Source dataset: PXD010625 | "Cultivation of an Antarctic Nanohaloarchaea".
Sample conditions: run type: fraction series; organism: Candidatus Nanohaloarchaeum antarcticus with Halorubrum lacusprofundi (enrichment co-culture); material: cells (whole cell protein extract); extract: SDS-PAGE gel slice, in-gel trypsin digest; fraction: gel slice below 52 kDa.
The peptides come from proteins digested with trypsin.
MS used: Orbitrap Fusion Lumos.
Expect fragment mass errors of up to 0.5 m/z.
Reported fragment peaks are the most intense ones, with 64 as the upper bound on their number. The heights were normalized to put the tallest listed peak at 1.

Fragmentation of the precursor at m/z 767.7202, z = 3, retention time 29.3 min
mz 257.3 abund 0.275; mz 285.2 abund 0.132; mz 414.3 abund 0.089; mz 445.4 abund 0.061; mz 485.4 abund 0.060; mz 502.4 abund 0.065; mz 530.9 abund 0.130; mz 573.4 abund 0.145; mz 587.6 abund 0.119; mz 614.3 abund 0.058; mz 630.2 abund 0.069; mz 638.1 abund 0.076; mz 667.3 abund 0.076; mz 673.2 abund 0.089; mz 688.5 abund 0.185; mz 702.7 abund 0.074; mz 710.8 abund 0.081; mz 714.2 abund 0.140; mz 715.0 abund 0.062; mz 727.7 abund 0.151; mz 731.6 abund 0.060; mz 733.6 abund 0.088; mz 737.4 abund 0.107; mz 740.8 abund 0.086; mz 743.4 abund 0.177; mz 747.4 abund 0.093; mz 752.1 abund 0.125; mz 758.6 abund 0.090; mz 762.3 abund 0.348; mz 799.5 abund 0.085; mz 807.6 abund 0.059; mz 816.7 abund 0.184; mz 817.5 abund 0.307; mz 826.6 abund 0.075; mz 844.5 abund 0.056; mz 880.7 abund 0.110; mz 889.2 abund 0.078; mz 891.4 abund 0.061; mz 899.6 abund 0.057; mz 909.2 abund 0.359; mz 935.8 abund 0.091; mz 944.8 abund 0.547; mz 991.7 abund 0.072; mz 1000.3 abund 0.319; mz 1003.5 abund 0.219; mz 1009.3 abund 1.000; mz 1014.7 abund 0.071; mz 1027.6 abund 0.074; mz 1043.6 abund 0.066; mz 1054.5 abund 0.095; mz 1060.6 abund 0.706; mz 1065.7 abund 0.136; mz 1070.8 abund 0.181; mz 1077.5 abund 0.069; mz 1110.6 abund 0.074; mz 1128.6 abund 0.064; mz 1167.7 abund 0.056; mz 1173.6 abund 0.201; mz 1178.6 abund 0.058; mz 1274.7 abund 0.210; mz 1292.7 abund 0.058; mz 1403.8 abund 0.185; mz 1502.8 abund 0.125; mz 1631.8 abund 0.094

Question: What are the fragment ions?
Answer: 257.3 is a2; 285.2 is b2; 414.3 is b3; 445.4 is y4; 485.4 is b4; 502.4 is y8^2+; 530.9 is y9^2+; 573.4 is y5; 587.6 is y10^2+; 630.2 is y17^3+; 638.1 is y11^2+; 673.2 is y18^3+; 688.5 is y6; 702.7 is y12^2+; 710.8 is y19^3+; 752.1 is y13^2+; 799.5 is b7; 816.7 is y14^2+; 817.5 is y7; 880.7 is y15^2+; 909.2 is y16^2+; 935.8 is y17-H2O^2+; 944.8 is y17^2+; 1000.3 is y18-H2O^2+; 1003.5 is y8; 1009.3 is y18^2+; 1027.6 is b9; 1043.6 is y9-NH3; 1060.6 is y9; 1065.7 is y19^2+; 1110.6 is b10-H2O; 1128.6 is b10; 1173.6 is y10; 1274.7 is y11; 1403.8 is y12; 1502.8 is y13; 1631.8 is y14

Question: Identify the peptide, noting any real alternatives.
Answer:
1) [Carbamidomethyl]-NLEAGKEVETLGWEDKQAAR (prob. 0.90)

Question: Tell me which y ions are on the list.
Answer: y4, y5, y6, y7, y8, y9, y10, y11, y12, y13, y14, y15, y16, y17, y18 and y19.

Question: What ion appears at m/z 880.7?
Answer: That's y15^2+ at m/z 880.7, in other words the last 15 residues (KEVETLGWEDKQAAR), charge 2+.

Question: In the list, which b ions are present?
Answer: b2, b3, b4, b7, b9 and b10.